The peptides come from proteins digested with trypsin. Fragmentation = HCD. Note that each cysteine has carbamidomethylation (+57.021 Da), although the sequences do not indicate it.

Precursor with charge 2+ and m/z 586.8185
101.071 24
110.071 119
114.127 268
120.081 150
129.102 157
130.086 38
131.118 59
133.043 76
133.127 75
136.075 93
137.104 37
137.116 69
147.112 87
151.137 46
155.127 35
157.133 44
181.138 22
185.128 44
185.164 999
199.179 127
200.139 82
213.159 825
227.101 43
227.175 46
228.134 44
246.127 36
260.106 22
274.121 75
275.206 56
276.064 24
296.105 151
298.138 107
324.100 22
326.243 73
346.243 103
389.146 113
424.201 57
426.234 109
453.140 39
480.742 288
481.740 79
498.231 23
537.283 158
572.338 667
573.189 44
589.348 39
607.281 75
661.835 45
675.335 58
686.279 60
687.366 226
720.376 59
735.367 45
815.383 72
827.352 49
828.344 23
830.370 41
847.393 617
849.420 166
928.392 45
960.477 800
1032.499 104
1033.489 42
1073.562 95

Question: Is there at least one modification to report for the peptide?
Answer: No, none.

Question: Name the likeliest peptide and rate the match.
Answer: VLLCDPEAKK
Reliability: 99%

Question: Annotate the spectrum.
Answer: y1-18 at 129.10, y1-17 at 130.09, C(cam) immonium at 133.04, y1 at 147.11, a2 at 185.16, internal LL-28 at 199.18, internal AK at 200.14, b2 at 213.16, internal PE at 227.10, internal LL at 227.18, internal LC-28 at 246.13, internal LC at 274.12, y2 at 275.21, internal CD at 276.06, internal PEA at 298.14, b3 at 326.24, y3 at 346.24, internal LCD at 389.15, y7(2+) at 424.20, internal PEAK at 426.23, y8(2+) at 480.74, y9(2+) at 537.28, y5 at 572.34, y6 at 687.37, y7-17 at 830.37, y7 at 847.39, y8 at 960.48, y9 at 1073.56

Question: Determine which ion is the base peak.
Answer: The signal at m/z 185.164 corresponds to a2, namely the first 2 residues (VL), charge 1+, minus CO.

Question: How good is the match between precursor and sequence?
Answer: Theoretical m/z = 586.8208, thus error = -4.0 ppm.

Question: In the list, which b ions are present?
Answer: b2 and b3.

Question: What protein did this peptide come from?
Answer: Protein RRP5 homolog (PDCD11, Q14690), residues 507 to 516.